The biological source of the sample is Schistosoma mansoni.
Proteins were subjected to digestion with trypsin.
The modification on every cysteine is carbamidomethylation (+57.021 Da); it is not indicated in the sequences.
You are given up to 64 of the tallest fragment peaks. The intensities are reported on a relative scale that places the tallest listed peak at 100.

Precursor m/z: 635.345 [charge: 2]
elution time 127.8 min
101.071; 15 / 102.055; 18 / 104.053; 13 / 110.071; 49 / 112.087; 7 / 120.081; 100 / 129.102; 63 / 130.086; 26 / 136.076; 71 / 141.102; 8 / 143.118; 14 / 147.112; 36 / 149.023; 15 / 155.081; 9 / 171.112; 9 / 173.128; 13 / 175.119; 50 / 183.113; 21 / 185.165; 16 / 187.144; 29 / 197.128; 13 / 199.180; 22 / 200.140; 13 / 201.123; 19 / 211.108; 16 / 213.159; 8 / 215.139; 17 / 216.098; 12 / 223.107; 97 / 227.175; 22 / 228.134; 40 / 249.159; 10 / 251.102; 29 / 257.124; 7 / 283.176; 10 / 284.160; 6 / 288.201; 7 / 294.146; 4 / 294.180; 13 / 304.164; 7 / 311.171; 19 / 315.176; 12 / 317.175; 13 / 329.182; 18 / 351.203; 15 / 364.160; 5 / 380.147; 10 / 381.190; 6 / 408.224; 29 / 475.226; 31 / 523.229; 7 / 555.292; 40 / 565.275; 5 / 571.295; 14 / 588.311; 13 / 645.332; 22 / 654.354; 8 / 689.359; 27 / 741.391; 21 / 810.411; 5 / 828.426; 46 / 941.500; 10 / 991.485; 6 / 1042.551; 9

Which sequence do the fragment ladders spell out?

Precursor record: m/z 635.345 | charge 2+ | neutral mass 1268.675 Da.

y series from the C-terminal end, starting value H2O + H+ (19.018):
y1 147.112: +128.094 = K
y2 294.180: +147.068 = F
y3 351.203: +57.023 = G
y4 408.224: +57.021 = G
y5 555.292: +147.068 = F
y6 654.354: +99.062 = V
y7 741.391: +87.037 = S
y8 828.426: +87.035 = S
y9 941.500: +113.074 = L/I
y10 1042.551: +101.051 = T
The last y ion falls 227.13 short of MH+, which corresponds to a gap (could be A + R, or L/I + N, or Q + V, in either order)

The b ladder begins at 1.007 (a proton) and is read from the N-terminus:
b2 228.134: +227.127 = a gap (could be A + R, or L/I + N, or Q + V, in either order)
b3 329.182: +101.048 = T

The steps fix [227.127 Da]TLSSVFGGFK, where a mass stands for residues that they leave open. L is written for L/I.

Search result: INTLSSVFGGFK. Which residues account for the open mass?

IN weighs 227.127, for the gap of 227.127.
Peptide mass: 1268.676 Da (calculated).

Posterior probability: 99%
Fragment matches: 147.112: y1; 294.180: y2; 351.203: y3; 408.224: y4; 555.292: y5; 654.354: y6; 741.391: y7; 828.426: y8; 941.500: y9; 1042.551: y10; 228.134: b2; 329.182: b3; 129.102: y1-18; 130.086: y1-17; 810.411: y8-18; 211.108: b2-17; 311.171: b3-18; 200.140: a2; 304.164: int(VFG); 120.081: Imm-F